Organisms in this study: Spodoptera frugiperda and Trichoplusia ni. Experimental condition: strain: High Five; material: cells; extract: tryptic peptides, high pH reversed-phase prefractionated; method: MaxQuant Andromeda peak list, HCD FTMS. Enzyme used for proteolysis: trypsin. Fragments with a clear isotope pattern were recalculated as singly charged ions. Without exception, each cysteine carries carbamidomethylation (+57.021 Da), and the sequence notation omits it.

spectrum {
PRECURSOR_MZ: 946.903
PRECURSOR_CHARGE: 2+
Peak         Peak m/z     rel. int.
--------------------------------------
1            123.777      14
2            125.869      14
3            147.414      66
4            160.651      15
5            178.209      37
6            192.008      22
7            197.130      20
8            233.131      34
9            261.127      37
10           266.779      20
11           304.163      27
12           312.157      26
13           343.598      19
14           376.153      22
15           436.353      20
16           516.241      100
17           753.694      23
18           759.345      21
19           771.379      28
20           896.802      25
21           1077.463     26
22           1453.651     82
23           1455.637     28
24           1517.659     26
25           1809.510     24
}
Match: M[Oxidation]LDPDDLQNTAM[Oxidation]PDER, high
Formula: C75H121N21O32S2
Backbone bonds with an ion: 5 of 15
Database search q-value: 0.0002
Observed mass: 1891.791 Da
Ion assignments: 197.13 b2-CH4SO, 233.13 a2, 261.13 b2, 304.16 y2, 312.16 b3-CH4SO, 376.15 b3, 516.24 y4, 1077.46 y9, 1453.65 y13-CH4SO, 1517.66 y13